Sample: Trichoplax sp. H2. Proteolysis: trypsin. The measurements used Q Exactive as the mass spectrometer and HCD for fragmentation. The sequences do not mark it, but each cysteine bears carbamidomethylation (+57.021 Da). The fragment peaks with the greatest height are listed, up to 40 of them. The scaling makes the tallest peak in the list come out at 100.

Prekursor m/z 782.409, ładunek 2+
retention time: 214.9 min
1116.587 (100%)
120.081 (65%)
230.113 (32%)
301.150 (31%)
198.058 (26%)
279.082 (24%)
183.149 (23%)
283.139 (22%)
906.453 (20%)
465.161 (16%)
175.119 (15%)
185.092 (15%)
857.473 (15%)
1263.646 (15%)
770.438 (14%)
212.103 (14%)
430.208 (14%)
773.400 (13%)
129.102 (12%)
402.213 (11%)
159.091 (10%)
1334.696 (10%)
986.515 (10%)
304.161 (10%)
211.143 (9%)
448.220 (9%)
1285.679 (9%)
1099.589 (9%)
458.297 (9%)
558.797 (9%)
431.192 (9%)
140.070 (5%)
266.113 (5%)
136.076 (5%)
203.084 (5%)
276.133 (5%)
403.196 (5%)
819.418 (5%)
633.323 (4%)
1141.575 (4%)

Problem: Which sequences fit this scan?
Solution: QTAFPISSVSLEER
Confidence: fairly high

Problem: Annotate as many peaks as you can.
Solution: immonium F (120.081); y1 (175.119); internal PI-CO (183.149); internal PI (211.143); b2-H2O (212.103); b2 (230.113); b3-H2O (283.139); b3 (301.150); y2 (304.161); b4-H2O (430.208); b4-NH3 (431.192); b4 (448.220); y10²⁺ (558.797); y5 (633.323); p-H2O²⁺ (773.400); y7 (819.418); y8 (906.453); y10 (1116.587); y11 (1263.646); y12 (1334.696)

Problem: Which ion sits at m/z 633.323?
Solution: m/z 633.323 corresponds to y5, i.e. the last 5 residues (SLEER), charge 1+.

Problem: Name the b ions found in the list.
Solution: b2, b3 and b4.